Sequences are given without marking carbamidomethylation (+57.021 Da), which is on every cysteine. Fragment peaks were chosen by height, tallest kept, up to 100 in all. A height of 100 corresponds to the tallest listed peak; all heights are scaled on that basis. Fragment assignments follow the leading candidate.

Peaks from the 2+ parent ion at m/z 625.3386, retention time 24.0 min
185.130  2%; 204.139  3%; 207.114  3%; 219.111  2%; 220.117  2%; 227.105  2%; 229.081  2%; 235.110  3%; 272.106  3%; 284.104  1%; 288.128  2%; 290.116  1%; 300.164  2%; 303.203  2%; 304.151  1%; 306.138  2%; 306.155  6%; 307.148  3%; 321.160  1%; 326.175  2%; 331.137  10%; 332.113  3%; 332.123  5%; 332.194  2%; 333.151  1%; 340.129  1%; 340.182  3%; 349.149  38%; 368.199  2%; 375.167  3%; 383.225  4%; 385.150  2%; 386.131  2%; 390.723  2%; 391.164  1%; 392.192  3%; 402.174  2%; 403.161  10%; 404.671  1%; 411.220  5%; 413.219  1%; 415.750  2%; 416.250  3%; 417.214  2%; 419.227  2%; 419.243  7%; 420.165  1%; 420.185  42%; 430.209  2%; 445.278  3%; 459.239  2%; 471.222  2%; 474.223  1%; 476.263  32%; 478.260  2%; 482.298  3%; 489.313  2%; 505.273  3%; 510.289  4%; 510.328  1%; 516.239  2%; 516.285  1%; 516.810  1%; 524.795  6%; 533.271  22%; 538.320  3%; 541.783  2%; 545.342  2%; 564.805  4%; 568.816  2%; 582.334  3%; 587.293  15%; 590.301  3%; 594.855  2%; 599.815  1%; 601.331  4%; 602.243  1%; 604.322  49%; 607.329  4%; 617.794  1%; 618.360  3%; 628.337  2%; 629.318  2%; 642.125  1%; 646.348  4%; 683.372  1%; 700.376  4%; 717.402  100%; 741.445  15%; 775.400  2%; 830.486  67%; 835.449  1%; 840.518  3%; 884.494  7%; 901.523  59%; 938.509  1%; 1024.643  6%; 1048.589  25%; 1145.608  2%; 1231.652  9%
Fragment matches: {"y2 +MR": 306.155, "y3 +L": 419.243, "y4 +G": 476.263, "y5 +Q": 604.322, "y6 +L": 717.402, "y7 +I": 830.486, "y7^2+": 415.750, "y8 +A": 901.523, "y9 +F": 1048.589, "y9^2+": 524.795, "b3 +NSF": 349.149, "b4 +A": 420.185, "b5 +I": 533.271, "b6 +L": 646.348, "y4-NH3": 459.239, "y5-NH3": 587.293, "y6-NH3": 700.376, "y8-NH3": 884.494, "y9-NH3^2+": 516.285, "b3-H2O": 331.137, "b3-NH3": 332.123, "b4-H2O": 402.174, "b4-NH3": 403.161, "b5-NH3": 516.239, "b6-H2O": 628.337, "b6-NH3": 629.318, "a3": 321.160, "a4": 392.192, "a5": 505.273, "a6": 618.360, "internal FA": 219.111, "internal FAI": 332.194, "internal SFAI": 419.227, "internal QGLM": 430.209, "internal FAIL": 445.278}
Proposed peptide: NSFAILQGLMR
Match confidence: 99%
Other contenders: none
Modified residues: none
Error: -1.8 ppm
Bonds covered: 8 of 10
Protein match: Non-specific serine/threonine protein kinase (Amuc_1769, B2UMN1)
Species: Akkermansia muciniphila

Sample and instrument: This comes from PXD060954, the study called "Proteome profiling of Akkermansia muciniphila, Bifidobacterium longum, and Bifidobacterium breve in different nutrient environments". The analysed material came from Akkermansia muciniphila ATCC BAA-835. The study asks how glycans shape growth and protein expression of Akkermansia muciniphila, Bifidobacterium breve and Bifidobacterium longum in monoculture and pairwise co-culture. Cultures were grown anaerobically for 24 h in BHI base medium alone or with glucose + N-acetylglucosamine, mucin or arabinoxylan, with three biological replicates each, and analysed by label-free proteomics. Conditions of this sample: strain: ATCC BAA-835; treatment: monoculture; medium: BHI base medium; material: cell pellet; time: 24 h. Protease: trypsin. Tandem mass spectra were obtained on timsTOF Pro.